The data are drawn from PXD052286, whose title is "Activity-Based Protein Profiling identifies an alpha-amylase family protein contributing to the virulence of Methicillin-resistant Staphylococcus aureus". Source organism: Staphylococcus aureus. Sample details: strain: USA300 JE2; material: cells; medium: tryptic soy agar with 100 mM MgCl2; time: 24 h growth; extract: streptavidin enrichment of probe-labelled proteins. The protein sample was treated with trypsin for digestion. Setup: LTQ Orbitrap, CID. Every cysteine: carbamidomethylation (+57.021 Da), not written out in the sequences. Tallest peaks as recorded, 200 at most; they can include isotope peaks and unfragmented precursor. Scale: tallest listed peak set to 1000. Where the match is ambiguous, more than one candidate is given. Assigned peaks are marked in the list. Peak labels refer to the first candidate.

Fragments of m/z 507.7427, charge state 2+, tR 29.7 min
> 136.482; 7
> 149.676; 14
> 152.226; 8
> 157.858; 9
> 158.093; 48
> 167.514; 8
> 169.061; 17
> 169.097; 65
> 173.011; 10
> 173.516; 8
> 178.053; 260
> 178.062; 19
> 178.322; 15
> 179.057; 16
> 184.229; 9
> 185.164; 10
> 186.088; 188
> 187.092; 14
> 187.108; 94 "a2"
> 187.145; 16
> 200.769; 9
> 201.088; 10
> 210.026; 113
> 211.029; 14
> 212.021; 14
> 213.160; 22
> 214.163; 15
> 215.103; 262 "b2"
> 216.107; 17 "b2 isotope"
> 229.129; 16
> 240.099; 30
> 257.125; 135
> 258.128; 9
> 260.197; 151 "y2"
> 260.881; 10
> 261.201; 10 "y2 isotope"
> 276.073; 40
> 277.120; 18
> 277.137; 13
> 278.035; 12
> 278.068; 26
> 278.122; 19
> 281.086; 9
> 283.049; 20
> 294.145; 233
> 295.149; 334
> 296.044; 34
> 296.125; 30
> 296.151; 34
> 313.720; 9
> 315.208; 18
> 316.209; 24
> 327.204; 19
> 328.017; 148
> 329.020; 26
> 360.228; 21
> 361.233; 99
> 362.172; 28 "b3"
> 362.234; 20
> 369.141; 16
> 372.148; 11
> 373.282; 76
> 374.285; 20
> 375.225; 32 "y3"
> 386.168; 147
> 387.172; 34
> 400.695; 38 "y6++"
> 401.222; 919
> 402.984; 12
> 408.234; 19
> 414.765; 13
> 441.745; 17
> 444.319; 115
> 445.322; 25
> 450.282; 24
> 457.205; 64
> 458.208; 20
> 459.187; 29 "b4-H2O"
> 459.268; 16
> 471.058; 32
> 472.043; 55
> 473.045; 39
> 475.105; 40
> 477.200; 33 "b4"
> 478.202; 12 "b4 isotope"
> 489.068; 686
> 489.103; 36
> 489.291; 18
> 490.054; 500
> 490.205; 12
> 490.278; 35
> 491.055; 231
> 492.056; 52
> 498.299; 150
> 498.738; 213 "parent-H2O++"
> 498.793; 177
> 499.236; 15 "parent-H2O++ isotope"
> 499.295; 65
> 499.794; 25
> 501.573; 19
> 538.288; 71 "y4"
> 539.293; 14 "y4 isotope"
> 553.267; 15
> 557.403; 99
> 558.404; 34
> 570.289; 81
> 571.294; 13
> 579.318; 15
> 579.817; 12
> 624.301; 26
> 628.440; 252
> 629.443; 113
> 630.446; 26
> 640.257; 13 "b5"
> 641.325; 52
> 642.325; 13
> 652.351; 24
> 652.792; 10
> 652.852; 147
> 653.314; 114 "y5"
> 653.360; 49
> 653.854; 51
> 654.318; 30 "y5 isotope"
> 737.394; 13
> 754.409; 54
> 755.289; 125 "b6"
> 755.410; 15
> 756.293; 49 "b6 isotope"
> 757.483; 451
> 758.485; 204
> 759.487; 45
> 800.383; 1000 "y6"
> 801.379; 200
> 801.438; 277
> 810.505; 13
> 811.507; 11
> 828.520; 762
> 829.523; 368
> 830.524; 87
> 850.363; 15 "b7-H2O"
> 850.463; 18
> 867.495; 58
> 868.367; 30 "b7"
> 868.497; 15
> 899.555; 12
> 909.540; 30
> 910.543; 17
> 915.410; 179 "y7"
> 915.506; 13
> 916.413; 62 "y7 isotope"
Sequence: VDFDYDIK [secure]
Chemical formula: C47H67N9O16
Error: +0.3 ppm
Share of listed intensity explained: 21%
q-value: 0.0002
Neutral mass: 1013.471 Da
Order not fixed by the main ion series: none